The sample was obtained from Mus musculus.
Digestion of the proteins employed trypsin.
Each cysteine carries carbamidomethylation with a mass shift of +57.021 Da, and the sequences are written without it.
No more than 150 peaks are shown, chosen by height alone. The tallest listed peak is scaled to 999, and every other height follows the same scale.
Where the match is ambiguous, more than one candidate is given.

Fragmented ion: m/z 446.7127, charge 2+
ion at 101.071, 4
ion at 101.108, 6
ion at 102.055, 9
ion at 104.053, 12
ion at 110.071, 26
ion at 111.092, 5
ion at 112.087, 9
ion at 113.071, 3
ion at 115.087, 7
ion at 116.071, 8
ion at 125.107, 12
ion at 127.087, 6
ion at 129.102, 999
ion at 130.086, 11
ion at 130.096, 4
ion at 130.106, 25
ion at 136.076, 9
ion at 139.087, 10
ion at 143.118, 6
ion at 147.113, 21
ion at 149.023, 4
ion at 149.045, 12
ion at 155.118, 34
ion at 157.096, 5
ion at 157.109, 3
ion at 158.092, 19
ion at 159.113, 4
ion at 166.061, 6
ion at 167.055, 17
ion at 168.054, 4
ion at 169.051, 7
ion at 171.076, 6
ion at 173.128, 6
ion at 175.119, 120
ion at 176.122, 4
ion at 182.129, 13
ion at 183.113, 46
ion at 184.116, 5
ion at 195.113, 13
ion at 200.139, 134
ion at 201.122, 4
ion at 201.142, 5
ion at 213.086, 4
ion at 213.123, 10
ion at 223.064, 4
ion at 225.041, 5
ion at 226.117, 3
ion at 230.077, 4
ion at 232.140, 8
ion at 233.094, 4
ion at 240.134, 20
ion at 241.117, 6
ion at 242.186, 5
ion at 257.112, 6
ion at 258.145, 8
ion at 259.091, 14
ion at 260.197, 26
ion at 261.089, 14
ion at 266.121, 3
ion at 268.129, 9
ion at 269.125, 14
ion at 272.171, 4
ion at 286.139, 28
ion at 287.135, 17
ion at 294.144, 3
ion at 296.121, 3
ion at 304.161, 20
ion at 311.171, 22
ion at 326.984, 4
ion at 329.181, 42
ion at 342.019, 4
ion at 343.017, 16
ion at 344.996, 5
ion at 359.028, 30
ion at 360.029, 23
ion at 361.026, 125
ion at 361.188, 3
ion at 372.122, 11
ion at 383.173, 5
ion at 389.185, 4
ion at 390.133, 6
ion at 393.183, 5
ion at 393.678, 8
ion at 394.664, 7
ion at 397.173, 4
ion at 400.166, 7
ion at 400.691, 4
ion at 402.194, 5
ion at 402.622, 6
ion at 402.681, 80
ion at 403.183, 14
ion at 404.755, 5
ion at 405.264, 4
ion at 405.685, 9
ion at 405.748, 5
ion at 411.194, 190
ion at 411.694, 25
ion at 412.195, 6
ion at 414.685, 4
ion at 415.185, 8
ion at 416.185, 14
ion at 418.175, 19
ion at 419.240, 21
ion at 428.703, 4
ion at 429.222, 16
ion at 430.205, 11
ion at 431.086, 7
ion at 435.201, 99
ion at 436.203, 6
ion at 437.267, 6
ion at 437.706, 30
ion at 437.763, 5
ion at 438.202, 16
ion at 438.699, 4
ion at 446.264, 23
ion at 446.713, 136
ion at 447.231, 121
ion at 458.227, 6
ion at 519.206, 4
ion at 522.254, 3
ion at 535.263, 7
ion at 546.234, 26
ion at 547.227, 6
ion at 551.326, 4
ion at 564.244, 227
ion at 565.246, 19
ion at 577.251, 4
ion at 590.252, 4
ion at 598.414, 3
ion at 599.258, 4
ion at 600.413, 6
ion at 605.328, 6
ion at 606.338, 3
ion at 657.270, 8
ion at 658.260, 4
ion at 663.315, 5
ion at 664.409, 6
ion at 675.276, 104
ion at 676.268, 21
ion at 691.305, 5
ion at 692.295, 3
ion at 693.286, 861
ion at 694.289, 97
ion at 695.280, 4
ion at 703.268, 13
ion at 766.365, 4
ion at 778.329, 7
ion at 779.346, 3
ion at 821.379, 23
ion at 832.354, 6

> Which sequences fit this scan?
AKEEMER [0.99]

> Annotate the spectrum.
[(693.286, "y5"), (564.244, "y4"), (411.194, "y6++"), (446.713, "precursor++"), (200.139, "b2"), (175.119, "y1"), (675.276, "y5-H2O"), (435.201, "y3"), (694.289, "y5 isotope"), (402.681, "y6-NH3++"), (183.113, "b2-NH3"), (329.181, "b3"), (437.706, "precursor-H2O++"), (546.234, "y4-H2O"), (411.694, "y6++ isotope"), (821.379, "y6"), (311.171, "b3-H2O"), (240.134, "internal-KE-H2O"), (304.161, "y2"), (565.246, "y4 isotope"), (158.092, "y1-NH3"), (418.175, "y3-NH3"), (287.135, "y2-NH3"), (438.202, "precursor-NH3++"), (261.089, "internal-EM"), (403.183, "y6-NH3++ isotope"), (259.091, "internal-EE"), (182.129, "b2-H2O"), (104.053, "imm. M"), (372.122, "internal-EEM-H2O"), (102.055, "imm. E"), (112.087, "imm. R-NH3"), (258.145, "internal-KE"), (412.195, "y6++ 2nd isotope"), (436.203, "y3 isotope"), (390.133, "internal-EEM"), (101.108, "imm. K"), (458.227, "b4"), (201.142, "b2 isotope"), (184.116, "b2-NH3 isotope"), (233.094, "internal-EM-CO"), (176.122, "y1 isotope"), (157.109, "y1-H2O")]

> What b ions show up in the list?
b2, b3 and b4.